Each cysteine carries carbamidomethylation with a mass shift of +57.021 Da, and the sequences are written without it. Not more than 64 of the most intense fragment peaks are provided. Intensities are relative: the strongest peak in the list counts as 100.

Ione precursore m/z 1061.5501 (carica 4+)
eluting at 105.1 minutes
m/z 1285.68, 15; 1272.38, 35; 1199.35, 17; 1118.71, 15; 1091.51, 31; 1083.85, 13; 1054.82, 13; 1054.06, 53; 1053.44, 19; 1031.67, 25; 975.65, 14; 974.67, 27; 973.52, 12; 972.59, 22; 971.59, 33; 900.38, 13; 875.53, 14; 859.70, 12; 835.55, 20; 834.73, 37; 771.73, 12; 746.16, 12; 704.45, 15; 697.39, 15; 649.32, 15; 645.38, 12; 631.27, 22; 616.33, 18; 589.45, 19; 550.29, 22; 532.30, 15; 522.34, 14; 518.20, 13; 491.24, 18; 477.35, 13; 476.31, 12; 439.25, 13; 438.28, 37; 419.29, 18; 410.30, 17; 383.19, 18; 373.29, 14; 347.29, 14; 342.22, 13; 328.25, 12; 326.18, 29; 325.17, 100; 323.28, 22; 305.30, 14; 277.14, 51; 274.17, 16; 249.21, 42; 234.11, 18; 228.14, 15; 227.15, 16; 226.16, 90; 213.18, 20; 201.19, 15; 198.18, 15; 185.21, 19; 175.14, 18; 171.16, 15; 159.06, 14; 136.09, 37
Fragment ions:
y2 +SK: 234.11
y3 +L: 347.29
y4 +E: 476.31
y5 +I: 589.45
y6 +D: 704.45
y9 +PGI: 971.59
y10 +F: 1118.71
y15++: 834.73
y19++: 1083.85
y29+++: 1053.44
b2 +YL: 277.14
b4 +VD: 491.24
b6 +GT: 649.32
b6++: 325.17
b6-H2O: 631.27
a2: 249.21
imm Y: 136.09
y9 M+1: 972.59
Peptide call: YLVDGTPQVLPTFGNVAASFHMTEPPKVQFPGIDIELSK
Probability: 90%
Modified residues: none
Precursor error: +0.0 ppm
Matched intensity: 36%
Source protein: MaoC-like dehydratase (MSMEI_5782, I7FLM5)
Position in protein: 46-84
Observed mass: 4242.171 Da
Order not shown by the fragments: Y1-L2, V3-D4, G5-T6, P7-L10, P11-F20, H21-E24, P25-Q29, P31-I33, S38-K39

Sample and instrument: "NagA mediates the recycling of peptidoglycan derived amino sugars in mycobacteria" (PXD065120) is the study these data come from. In terms of species, the sample is from Mycolicibacterium smegmatis. Sample details: material: whole cells; medium: Middlebrook 7H9; time: mid-exponential phase (OD600 0.8); genotype: wild type. Enzymatic digestion was performed using trypsin. Instrument for these spectra: Orbitrap Fusion. MS2 resolution: low (0.5 m/z tolerance).